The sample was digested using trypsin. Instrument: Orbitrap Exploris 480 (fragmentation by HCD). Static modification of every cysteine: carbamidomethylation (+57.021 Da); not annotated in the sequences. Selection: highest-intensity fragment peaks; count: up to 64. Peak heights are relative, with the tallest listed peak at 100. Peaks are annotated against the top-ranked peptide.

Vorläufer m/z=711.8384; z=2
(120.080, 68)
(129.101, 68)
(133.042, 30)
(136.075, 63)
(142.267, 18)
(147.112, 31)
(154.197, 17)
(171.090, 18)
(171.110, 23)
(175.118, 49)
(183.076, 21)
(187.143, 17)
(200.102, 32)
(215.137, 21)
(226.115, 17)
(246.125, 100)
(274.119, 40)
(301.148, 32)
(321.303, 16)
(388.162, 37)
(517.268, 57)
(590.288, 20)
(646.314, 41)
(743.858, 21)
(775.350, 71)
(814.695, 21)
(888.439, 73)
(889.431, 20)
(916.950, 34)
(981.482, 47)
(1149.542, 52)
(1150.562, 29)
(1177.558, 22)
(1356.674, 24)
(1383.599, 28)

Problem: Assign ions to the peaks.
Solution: 175.118 y1+, 517.268 y5+, 646.314 y6+, 775.350 y7+, 888.439 y8+, 1149.542 y10+, 274.119 b2+, 388.162 b3+, 133.042 a1+, 246.125 a2+, 120.080 immonium F

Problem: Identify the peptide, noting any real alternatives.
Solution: CLNFLEEPTSGR (0.99)

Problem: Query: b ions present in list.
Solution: b2 and b3.